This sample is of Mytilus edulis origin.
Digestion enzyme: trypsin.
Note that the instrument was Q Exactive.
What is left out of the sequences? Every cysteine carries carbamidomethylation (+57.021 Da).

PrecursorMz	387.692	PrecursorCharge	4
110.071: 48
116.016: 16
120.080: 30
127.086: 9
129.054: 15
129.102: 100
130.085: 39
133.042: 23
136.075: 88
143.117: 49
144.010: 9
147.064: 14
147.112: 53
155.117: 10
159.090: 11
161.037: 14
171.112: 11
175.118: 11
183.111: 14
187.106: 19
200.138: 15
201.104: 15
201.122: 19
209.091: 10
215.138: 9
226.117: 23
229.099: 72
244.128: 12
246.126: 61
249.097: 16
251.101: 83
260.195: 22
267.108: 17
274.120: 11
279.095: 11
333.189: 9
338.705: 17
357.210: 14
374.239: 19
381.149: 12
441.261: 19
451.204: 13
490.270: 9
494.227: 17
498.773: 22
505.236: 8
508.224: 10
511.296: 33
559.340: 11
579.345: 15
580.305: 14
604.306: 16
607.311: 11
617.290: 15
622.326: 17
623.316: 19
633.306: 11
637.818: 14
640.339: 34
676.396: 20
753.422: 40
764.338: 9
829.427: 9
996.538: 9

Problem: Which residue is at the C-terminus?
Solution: Residue: lysine (K).

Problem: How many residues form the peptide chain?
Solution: Peptide length = 12 residues.

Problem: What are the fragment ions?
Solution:
147.11: y1
260.20: y2
374.24: y3
511.30: y4
640.34: y5
753.42: y6
441.26: y7++
996.54: y8
498.77: y8++
580.31: y9++
637.82: y10++
274.12: b2
129.10: y1-H2O
130.09: y1-NH3
357.21: y3-NH3
622.33: y5-H2O
623.32: y5-NH3
133.04: a1
246.13: a2
244.13: internal DK
249.10: internal EH-H2O
251.10: internal DY-CO
267.11: internal EH
279.10: internal DY
381.15: internal EHN
110.07: imm(H)
136.08: imm(Y)

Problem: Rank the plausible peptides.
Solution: CLDYDKLEHNLK
Match confidence: confident

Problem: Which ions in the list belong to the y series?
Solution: y1, y2, y3, y4, y5, y6, y7, y8, y9 and y10.

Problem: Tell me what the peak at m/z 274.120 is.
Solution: m/z 274.120 is due to b2, that is, the first 2 residues (CL), charge 1+.